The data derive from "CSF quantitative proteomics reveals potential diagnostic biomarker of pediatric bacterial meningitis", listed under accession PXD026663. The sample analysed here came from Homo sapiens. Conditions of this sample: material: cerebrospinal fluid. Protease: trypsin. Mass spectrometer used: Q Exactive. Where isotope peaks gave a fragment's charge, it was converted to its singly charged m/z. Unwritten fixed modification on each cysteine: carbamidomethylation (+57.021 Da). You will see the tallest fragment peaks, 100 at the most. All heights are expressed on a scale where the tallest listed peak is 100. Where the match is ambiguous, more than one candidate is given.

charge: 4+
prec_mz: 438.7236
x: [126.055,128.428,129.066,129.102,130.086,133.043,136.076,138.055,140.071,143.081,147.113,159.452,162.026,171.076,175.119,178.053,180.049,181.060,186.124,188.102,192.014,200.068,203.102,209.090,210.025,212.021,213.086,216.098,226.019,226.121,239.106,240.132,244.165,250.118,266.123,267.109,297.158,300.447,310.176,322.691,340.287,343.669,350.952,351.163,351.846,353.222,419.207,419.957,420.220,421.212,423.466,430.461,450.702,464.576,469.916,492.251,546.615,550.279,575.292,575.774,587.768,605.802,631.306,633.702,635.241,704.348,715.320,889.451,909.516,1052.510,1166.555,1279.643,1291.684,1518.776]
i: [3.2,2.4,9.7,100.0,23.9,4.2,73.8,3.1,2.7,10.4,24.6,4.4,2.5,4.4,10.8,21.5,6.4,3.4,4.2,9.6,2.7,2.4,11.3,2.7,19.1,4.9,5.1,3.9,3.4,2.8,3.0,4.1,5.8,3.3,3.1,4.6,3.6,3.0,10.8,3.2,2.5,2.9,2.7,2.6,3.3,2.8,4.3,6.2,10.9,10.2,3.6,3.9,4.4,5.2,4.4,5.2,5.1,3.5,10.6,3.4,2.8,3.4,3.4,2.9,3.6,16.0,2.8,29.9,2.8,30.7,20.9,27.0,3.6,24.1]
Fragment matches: 129.10 (y1-H2O) | 130.09 (y1-NH3) | 136.08 (imm. Y) | 147.11 (y1) | 186.12 (int GK) | 188.10 (a2) | 216.10 (b2) | 266.12 (int HQ) | 267.11 (int EH) | 297.16 (y7 3+) | 310.18 (y2) | 343.67 (y5-H2O 2+) | 420.22 (y3-H2O) | 421.21 (y3-NH3) | 469.92 (y11 3+) | 546.62 (y13 3+) | 575.29 (y4) | 889.45 (y7) | 1052.51 (y8) | 1166.56 (y9) | 1279.64 (y10) | 1518.78 (y12-H2O)
Sequence: NTEKLNYGKEHQYK (confidence 99%)
Formula: C77H118N22O25
Bond coverage: 10 of 13
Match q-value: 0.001